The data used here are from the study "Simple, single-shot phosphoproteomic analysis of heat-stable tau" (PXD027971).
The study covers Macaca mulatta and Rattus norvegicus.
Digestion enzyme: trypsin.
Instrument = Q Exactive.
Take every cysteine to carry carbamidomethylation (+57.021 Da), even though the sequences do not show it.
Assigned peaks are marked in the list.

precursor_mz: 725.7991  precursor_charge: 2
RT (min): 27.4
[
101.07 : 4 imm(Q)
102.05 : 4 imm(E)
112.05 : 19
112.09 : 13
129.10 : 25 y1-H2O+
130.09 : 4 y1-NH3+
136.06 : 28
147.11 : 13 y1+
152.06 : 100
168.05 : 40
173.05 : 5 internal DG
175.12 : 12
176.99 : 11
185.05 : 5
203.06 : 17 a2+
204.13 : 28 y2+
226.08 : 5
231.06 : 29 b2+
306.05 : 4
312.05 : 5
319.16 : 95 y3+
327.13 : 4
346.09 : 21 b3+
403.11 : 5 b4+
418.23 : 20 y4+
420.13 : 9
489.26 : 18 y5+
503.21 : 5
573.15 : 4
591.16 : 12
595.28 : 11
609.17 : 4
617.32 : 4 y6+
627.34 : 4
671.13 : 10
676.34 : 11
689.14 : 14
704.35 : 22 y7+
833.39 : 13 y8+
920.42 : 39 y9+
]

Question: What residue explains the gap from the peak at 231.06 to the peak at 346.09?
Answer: The gap equals 115.03 and corresponds to aspartate (D), which has a residue mass of 115.03.

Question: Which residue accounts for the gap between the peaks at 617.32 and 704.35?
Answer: The residue matching the gap of 87.03 is serine (S), residue mass 87.03.

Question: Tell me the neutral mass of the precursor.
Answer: 1449.584 Da [(m/z − 1.00728) × 2].

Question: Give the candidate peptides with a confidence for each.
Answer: DDDGQSESQAVN[+0.9840]GK 99%

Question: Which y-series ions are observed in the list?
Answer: y1, y2, y3, y4, y5, y6, y7, y8 and y9.

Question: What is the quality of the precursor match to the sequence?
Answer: Using the theoretical m/z of 725.8001, one obtains an error of -1.3 ppm.

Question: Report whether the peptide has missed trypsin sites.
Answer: No missed sites.